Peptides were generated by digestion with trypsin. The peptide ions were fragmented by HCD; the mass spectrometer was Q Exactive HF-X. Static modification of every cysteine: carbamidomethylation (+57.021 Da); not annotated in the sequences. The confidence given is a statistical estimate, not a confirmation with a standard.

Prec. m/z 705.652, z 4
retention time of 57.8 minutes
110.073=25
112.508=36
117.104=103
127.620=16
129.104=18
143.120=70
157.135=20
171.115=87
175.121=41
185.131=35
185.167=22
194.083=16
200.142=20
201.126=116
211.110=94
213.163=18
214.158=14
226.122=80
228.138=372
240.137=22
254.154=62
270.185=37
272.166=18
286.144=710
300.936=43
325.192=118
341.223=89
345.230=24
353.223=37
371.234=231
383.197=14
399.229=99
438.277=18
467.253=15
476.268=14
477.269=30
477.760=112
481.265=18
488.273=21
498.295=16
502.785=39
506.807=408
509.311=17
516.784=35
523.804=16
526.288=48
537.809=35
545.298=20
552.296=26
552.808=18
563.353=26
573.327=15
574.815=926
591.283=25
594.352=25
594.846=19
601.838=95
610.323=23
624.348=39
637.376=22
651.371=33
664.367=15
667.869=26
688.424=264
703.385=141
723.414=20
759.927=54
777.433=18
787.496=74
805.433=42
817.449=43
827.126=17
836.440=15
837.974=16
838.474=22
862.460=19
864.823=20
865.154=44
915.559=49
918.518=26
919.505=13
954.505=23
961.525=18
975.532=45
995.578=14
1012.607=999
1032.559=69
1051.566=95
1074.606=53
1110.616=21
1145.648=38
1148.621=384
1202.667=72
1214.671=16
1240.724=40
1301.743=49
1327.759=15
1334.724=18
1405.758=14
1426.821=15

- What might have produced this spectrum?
  VQIVSDHGPVIGVIASVPPHLLSEAER
Assignment confidence: confident, 99%

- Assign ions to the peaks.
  {"Imm-H": 110.07, "y1": 175.12, "a2": 200.14, "b2-NH3": 211.11, "b2": 228.14, "internal GPV": 254.15, "internal VIG": 270.19, "internal IAS": 272.17, "b3": 341.22, "internal VIAS": 371.23, "b9^2": 467.25, "y8^2": 477.76, "b5-H2O": 509.31, "b10^2": 516.78, "y9^2": 526.29, "b11^2": 573.33, "y10^2": 574.82, "y5": 591.28, "b12^2": 601.84, "y11^2": 624.35, "b13^2": 651.37, "y12^2": 667.87, "y13^2": 703.39, "y14^2": 759.93, "y7": 817.45, "y24^3": 827.13, "b8": 836.44, "y16^2": 837.97, "y16^2 13C": 838.47, "y25^3": 864.82, "y25^3 13C": 865.15, "y8": 954.51, "b10": 1032.56, "y9": 1051.57, "b11": 1145.65, "y10": 1148.62, "b12": 1202.67, "b24-NH3^2": 1214.67, "b13": 1301.74, "y12": 1334.72, "y13": 1405.76}
Probably co-isolated: AVDIPQVPFVAVR [z=2] - b2 171.12, b3 286.14, y3 345.23, b4 399.23, y6 688.42, b7 723.41, y7 787.50, y8 915.56, y9 1012.61, y11 1240.72